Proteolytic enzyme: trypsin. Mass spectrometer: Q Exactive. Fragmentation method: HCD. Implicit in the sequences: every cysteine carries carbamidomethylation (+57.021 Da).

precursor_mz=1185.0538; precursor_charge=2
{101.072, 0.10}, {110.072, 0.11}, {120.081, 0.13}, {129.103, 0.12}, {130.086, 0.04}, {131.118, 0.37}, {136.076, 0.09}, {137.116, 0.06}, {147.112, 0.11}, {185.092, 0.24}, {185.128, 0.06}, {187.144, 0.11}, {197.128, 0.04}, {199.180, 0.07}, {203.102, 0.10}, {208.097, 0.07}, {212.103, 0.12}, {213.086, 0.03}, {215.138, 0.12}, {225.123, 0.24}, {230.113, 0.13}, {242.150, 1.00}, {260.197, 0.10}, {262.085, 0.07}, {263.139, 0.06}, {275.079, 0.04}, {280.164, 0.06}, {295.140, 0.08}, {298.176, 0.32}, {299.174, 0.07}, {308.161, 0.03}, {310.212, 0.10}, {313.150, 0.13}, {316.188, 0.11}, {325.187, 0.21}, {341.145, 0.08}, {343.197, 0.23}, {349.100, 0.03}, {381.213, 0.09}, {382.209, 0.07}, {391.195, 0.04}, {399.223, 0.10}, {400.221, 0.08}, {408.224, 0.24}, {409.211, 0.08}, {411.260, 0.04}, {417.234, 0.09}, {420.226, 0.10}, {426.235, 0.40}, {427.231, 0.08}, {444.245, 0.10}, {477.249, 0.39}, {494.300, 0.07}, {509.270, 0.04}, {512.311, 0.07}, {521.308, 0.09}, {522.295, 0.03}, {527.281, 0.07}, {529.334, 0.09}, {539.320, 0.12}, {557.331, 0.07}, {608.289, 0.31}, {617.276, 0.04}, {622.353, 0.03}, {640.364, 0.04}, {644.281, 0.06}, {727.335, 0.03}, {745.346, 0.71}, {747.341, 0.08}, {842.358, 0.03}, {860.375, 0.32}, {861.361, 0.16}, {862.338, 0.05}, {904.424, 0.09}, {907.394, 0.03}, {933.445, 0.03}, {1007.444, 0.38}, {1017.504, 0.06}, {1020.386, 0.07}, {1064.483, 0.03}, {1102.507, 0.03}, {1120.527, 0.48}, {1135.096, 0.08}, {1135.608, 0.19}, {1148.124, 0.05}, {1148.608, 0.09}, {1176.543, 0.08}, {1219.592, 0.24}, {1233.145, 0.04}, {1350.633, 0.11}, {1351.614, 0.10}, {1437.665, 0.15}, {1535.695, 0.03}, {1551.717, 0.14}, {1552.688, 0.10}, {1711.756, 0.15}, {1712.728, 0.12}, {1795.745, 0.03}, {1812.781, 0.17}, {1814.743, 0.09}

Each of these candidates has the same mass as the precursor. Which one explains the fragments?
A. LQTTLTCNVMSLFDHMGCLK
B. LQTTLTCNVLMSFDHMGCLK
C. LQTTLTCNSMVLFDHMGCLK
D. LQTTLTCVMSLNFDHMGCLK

C. b and y ions matched: 18 for A, 17 for B, 20 for C and 16 for D.

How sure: 0.99
Labelled peaks: {"imm Q": 101.072, "imm H": 110.072, "imm F": 120.081, "y_1-H2O": 129.103, "y_1-NH3": 130.086, "y_1": 147.112, "internal TT-H2O": 185.092, "internal TL-CO": 187.144, "internal TL-H2O": 197.128, "internal TT": 203.102, "internal QT-H2O": 212.103, "internal TL": 215.138, "b_2-NH3": 225.123, "internal QT": 230.113, "b_2": 242.150, "y_2": 260.197, "internal TC": 262.085, "internal CN": 275.079, "internal TTL-H2O": 298.176, "internal TTL": 316.188, "b_3-H2O": 325.187, "b_3": 343.197, "internal MGC": 349.100, "internal TTLT": 417.234, "y_3": 420.226, "b_4-H2O": 426.235, "b_4": 444.245, "y_4": 477.249, "a_5": 529.334, "b_5-H2O": 539.320, "b_5": 557.331, "y_5": 608.289, "b_6-H2O": 640.364, "y_6": 745.346, "y_7-H2O": 842.358, "y_7": 860.375, "y_8": 1007.444, "y_18 2+": 1064.483, "y_9-H2O": 1102.507, "y_9": 1120.527, "prec-NH3 2+": 1176.543, "y_10": 1219.592, "y_11": 1350.633, "y_12": 1437.665, "y_13": 1551.717, "y_14": 1711.756, "y_15-NH3": 1795.745, "y_15": 1812.781}